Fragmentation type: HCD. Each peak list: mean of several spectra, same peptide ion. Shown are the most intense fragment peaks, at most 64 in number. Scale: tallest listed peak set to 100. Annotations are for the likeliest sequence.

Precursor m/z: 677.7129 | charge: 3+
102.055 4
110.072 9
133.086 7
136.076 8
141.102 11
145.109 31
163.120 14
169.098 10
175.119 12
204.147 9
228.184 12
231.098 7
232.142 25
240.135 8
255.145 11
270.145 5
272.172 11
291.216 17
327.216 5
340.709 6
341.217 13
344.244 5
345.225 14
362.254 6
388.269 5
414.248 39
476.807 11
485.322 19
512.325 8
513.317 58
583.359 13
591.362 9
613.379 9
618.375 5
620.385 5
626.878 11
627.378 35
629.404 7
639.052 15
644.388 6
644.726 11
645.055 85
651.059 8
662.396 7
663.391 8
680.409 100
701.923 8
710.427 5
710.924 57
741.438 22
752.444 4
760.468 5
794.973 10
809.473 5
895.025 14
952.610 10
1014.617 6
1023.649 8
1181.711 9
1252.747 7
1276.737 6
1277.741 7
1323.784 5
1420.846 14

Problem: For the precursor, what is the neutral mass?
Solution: Taking the proton mass 1.00728 off the m/z and then multiplying by 3 gives 2030.117 Da.

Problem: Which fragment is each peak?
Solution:
* 175.119 = y1 +R
* 272.172 = y2 +P
* 583.359 = y5 +PTL
* 680.409 = y6 +P
* 340.709 = y6++
* 952.610 = y7 +K[iTRAQ4plex]
* 476.807 = y7++
* 1023.649 = y8 +A
* 512.325 = y8++
* 1181.711 = y10 +GT
* 591.362 = y10++
* 1252.747 = y11 +A
* 626.878 = y11++
* 1323.784 = y12 +A
* 662.396 = y12++
* 1420.846 = y13 +P
* 710.924 = y13++
* 760.468 = y14++ +V
* 232.142 = b1 +[iTRAQ4plex]-S
* 345.225 = b2 +L
* 255.145 = y2-NH3
* 663.391 = y6-NH3
* 618.375 = y11-NH3++
* 701.923 = y13-H2O++
* 794.973 = y15-H3PO4++
* 327.216 = b2-H2O
* 414.248 = b3-H3PO4
* 513.317 = b4-H3PO4
* 752.444 = b7-H3PO4
* 809.473 = b8-H3PO4
* 627.378 = b11-H3PO4++
* 204.147 = a1
* 645.055 = prec-H3PO4+++
* 141.102 = PA-CO internal
* 169.098 = PA internal
* 240.135 = PAA internal
* 344.244 = AK[iTRAQ4plex] internal
* 145.109 = intact tag

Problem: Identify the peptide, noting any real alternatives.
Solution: [iTRAQ4plex]-SLS[Phospho]VPAAGTAK[iTRAQ4plex]PPTLPR 99%

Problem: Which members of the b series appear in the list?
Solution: b1 and b2.